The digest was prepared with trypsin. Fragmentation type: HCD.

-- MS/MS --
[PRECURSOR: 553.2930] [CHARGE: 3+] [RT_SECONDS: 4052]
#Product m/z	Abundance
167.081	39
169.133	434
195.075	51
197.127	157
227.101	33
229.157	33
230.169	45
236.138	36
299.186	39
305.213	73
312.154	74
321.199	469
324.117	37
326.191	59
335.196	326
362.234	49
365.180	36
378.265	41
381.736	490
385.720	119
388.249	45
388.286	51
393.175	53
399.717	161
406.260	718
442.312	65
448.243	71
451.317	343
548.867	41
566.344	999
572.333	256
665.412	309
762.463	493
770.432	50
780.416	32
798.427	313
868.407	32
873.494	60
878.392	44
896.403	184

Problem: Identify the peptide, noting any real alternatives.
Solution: (tmtpro)-TPS(ph)PEPVDK(tmtpro)
P(correct): 98%
Other contenders: -

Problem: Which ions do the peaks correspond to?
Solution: 566.344 [y2], 406.260 [b1], 762.463 [y4], 381.736 [y4++], 169.133 [internal-PV-CO], 451.317 [y1], 798.427 [b5-H3PO4], 665.412 [y3], 572.333 [b3-H3PO4], 896.403 [b5], 197.127 [internal-PV], 312.154 [internal-PVD], 305.213 [cleaved tag], 873.494 [y5-H2O], 878.392 [b5-H2O], 378.265 [a1], 227.101 [internal-PE], 868.407 [a5]